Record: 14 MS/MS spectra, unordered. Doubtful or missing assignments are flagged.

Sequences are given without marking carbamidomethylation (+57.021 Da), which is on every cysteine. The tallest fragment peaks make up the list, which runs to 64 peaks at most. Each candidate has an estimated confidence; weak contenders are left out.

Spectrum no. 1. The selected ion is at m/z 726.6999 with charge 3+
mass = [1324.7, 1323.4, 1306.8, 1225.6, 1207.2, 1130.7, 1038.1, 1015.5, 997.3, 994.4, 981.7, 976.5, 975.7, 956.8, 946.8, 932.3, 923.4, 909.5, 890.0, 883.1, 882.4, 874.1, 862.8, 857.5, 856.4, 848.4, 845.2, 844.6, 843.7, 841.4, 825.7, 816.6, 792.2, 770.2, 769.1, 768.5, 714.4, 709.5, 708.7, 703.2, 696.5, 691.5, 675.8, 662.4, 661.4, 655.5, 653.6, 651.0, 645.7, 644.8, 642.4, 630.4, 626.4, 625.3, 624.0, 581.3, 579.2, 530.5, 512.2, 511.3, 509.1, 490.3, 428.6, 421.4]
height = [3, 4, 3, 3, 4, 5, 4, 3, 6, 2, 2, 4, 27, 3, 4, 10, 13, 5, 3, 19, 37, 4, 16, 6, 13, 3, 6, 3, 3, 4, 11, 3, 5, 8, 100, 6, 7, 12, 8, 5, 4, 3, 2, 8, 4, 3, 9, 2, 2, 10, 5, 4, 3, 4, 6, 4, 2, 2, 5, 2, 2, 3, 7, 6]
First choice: LDSVNLPPWAEDPVDFVHK
Probability correct: 99%
Mods: none; Intensity explained: 45%; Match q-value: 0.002; Neutral mass: 2177.078 Da
Peak identities:
769.1,y13^2
882.4,y15^2
975.7,y17^2
923.4,y16-NH3^2 or y16-H2O^2
825.7,y14^2
644.8,y17-H2O^3
932.3,y16^2
642.4,b6
841.4,y7
511.3,b5-H2O

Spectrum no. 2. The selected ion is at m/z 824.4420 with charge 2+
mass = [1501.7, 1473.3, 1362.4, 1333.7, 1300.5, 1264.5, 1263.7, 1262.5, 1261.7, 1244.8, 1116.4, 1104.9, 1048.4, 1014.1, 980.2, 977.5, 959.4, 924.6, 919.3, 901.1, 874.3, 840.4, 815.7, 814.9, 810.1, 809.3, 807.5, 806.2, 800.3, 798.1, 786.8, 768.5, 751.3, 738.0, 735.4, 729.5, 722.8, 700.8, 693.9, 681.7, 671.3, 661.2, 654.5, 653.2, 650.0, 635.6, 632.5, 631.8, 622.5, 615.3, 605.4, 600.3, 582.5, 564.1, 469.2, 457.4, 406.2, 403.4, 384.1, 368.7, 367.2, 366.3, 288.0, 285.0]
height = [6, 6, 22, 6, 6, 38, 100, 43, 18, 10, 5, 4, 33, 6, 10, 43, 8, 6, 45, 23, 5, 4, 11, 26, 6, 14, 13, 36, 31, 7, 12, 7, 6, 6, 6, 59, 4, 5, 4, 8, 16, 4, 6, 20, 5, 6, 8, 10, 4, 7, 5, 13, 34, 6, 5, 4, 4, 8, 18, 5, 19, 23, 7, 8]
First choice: ATAAATLAFTPSAADLR
Probability correct: 98%
Mods: none; Intensity explained: 41%; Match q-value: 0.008; Neutral mass: 1646.869 Da
Peak identities:
729.5,y7
919.3,b10
1262.5,y12
977.5,y9
582.5,b7-H2O
1048.4,y10
800.3,b9-H2O
653.2,b8-H2O
671.3,b8
600.3,b7
631.8,y12^2
959.4,y9-H2O
403.4,y3
288.0,y2
615.3,y6-NH3
1333.7,y13
469.2,b6-H2O

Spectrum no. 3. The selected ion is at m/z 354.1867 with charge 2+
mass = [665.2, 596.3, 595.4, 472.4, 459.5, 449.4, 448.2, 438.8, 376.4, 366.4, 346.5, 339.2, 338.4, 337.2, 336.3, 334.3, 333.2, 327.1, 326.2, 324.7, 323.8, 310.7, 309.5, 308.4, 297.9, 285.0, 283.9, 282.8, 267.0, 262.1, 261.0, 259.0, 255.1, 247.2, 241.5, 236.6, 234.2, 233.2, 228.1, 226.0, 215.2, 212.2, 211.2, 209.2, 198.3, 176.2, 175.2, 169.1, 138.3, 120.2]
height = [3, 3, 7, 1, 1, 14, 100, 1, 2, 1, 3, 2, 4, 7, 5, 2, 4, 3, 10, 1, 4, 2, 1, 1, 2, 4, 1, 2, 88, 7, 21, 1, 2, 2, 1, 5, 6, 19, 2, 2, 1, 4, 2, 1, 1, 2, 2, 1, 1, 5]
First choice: unassigned
Neutral mass: 706.359 Da

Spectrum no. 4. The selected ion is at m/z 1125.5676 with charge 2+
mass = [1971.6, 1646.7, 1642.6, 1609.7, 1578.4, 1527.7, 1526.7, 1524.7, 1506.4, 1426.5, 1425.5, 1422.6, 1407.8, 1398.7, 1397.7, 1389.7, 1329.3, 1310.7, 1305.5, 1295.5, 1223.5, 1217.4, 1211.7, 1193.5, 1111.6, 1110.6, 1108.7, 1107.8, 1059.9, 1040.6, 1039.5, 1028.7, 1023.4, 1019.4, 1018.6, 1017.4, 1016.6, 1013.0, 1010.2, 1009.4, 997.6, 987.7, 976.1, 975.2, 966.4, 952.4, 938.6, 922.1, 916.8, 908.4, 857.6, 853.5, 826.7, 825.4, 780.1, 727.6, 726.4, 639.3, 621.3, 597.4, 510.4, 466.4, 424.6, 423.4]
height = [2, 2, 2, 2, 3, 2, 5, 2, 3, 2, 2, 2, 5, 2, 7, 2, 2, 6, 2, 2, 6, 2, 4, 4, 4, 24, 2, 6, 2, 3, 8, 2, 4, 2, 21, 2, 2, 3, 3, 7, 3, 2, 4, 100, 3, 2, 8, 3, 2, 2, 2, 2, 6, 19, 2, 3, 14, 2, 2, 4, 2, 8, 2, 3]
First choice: LTSPPLDESSIATIVEMGFSR
Probability correct: 99%
Mods: none; Intensity explained: 66%; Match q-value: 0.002; Neutral mass: 2249.121 Da
Peak identities:
975.2,y18^2
1110.6,y10
1018.6,y19^2
825.4,y7
726.4,y6
1039.5,y9
466.4,y4
938.6,y8
1310.7,y12
1526.7,y14
1407.8,b14-H2O
597.4,y5
1111.6,y10 iso1
1211.7,b12
1040.6,y9 iso1
1527.7,y14 iso1
853.5,b8
1524.7,b15

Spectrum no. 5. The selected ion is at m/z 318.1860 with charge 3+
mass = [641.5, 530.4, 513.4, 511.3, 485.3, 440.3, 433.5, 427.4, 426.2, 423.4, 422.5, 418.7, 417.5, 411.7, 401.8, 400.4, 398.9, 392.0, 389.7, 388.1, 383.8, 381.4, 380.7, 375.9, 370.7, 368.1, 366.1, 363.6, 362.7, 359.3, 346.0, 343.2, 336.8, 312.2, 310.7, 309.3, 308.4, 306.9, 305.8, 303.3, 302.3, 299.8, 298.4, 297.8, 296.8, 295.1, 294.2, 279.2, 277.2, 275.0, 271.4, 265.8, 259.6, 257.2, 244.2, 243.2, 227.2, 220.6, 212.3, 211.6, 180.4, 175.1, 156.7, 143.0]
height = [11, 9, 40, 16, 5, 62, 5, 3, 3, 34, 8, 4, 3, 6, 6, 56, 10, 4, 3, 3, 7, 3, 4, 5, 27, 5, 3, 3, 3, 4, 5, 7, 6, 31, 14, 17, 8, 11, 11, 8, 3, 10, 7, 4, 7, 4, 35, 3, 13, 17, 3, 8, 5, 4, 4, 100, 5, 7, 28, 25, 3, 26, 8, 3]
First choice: SRVGIQHR
Probability correct: 95%
Mods: none; Intensity explained: 38%; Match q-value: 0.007; Neutral mass: 951.536 Da
Peak identities:
440.3,y3
400.4,b4
513.4,b5
294.2,y2-H2O
312.2,y2
175.1,y1
277.2,y4^2
305.8,y5^2
641.5,b6
156.7,y2^2
343.2,b3
227.2,b2-NH3
257.2,b5^2

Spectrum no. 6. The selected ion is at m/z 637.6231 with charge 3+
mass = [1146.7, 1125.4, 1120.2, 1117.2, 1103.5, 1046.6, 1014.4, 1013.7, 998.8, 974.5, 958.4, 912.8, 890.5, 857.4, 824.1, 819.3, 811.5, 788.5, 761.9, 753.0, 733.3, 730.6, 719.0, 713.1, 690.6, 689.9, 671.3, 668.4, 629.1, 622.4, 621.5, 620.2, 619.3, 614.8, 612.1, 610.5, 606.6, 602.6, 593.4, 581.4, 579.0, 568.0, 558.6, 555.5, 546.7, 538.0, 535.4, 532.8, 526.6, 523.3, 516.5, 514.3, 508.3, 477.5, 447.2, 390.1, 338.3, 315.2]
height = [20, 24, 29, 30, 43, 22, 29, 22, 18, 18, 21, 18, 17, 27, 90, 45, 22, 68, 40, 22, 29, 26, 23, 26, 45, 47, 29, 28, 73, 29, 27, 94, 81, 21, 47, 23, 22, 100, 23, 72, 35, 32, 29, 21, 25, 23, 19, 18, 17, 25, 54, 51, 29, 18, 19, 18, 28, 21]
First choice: no confident match
Neutral mass: 1909.847 Da

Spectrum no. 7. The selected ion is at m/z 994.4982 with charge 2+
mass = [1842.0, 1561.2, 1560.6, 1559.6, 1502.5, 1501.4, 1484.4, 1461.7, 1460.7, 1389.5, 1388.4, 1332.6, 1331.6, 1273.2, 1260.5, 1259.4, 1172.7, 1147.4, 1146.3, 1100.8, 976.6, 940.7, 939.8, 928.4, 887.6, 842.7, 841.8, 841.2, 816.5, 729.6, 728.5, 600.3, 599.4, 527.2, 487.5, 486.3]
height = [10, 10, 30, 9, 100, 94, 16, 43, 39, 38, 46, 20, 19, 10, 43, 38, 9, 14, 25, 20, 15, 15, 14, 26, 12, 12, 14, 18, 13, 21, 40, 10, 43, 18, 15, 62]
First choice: unidentified
Neutral mass: 1986.982 Da

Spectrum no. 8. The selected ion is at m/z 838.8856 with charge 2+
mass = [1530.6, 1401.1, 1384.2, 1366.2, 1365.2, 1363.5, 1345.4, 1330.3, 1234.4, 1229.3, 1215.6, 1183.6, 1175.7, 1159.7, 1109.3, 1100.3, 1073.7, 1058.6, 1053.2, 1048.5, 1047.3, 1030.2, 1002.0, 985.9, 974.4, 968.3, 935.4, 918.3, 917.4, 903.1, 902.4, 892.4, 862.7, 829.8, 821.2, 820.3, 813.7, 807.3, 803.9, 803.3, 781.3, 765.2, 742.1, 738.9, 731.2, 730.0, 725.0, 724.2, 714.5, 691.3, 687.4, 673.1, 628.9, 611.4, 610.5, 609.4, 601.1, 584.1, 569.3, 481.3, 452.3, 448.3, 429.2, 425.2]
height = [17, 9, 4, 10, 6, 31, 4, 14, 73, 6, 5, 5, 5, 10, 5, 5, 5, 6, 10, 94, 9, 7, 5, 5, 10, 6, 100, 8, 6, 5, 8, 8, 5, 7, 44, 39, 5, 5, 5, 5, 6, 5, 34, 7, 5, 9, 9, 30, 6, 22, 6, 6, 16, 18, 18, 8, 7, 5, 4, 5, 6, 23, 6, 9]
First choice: unassigned
Neutral mass: 1675.757 Da

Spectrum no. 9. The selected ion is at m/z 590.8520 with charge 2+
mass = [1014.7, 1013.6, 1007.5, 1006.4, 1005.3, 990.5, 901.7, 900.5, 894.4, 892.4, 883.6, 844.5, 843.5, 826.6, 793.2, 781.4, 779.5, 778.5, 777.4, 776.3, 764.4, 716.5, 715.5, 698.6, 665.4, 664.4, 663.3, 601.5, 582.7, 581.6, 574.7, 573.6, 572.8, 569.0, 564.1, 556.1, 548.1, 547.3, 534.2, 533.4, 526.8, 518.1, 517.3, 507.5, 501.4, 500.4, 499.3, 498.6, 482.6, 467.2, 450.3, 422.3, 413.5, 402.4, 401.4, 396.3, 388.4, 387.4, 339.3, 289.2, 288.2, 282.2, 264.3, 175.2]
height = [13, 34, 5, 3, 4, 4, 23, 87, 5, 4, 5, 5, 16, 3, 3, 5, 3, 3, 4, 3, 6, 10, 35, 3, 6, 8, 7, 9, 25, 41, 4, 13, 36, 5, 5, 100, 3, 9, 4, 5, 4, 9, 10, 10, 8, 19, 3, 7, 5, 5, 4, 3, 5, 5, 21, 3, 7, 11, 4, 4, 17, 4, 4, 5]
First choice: none found
Neutral mass: 1179.689 Da

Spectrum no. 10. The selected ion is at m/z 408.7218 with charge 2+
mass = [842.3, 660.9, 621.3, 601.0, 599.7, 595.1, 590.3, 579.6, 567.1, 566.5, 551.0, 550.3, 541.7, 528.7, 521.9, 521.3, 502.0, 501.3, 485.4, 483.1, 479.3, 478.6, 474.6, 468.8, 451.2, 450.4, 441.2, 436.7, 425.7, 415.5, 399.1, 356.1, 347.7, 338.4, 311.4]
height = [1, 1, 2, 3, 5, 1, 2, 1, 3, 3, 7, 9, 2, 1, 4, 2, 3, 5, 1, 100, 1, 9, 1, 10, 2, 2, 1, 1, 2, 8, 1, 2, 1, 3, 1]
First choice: unassigned
Neutral mass: 815.429 Da

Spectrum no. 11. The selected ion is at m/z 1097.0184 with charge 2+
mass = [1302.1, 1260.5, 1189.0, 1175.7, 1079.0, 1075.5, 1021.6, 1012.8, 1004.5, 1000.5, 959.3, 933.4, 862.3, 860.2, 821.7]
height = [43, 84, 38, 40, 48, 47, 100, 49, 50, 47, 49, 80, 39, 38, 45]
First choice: FTADDVAAAAGGAAATGASLQEID
Probability correct: 60%
Also possible: other [40%]
Neutral mass: 2192.022 Da
Peak identities:
1260.5,y14
933.4,y9 or b10
1004.5,y10
1075.5,y11
862.3,b9

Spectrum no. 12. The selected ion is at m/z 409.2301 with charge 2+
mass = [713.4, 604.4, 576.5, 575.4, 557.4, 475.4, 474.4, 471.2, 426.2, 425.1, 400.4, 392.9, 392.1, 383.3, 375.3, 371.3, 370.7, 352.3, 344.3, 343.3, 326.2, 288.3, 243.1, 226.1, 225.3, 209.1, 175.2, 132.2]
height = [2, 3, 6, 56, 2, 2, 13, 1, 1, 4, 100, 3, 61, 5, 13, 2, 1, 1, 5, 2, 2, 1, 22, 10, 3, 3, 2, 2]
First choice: NQTVSLR
Probability correct: 99%
Mods: none; Intensity explained: 74%; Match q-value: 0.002; Neutral mass: 816.446 Da
Peak identities:
400.4,parent-H2O^2
575.4,y5
243.1,b2
474.4,y4
375.3,y3
226.1,b2-NH3
576.5,y5 iso1
344.3,b3
425.1,b4-H2O
225.3,b2-H2O
557.4,y5-H2O
343.3,y6-H2O^2
326.2,b3-H2O
175.2,y1
475.4,y4 iso1
288.3,y2

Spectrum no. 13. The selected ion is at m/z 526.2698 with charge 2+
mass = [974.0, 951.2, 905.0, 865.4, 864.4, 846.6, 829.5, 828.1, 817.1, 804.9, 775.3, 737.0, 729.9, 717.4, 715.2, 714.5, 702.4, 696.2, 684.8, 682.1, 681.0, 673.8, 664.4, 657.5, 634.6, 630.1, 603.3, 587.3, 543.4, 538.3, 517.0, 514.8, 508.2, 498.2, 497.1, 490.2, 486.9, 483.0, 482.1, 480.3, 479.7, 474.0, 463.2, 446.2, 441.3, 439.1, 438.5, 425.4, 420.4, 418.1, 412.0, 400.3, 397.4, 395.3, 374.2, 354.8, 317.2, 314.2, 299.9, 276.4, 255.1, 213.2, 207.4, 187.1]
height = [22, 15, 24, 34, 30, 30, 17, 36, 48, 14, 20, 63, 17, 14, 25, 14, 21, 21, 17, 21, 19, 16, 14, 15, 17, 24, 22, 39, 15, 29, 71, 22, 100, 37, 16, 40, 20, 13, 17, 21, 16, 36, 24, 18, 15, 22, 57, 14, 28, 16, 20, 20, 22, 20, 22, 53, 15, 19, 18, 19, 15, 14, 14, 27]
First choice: no peptide assigned
Neutral mass: 1050.525 Da

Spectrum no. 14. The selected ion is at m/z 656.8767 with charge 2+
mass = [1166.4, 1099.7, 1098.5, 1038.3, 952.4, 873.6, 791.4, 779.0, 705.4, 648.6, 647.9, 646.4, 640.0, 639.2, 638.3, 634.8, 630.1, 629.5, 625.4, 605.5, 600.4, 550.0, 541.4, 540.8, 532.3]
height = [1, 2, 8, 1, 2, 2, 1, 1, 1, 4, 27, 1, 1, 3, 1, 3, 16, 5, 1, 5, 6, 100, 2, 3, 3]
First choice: LTPQQVEELKK
Probability correct: 85%
Also possible: other [15%]
Mods: none; Intensity explained: 77%; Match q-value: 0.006; Neutral mass: 1311.739 Da
Peak identities:
550.0,y9^2
647.9,parent-H2O^2
1098.5,y9
600.4,y10^2
629.5,y5-NH3
639.2,a6
540.8,y9-H2O^2
873.6,y7
1099.7,y9 iso1

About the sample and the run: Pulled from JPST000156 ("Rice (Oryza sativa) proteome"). The sample under study is from Oryza sativa. Digestion was done with trypsin. Measurements were performed with LTQ Orbitrap as the instrument. MS2 resolution: low (0.5 m/z tolerance).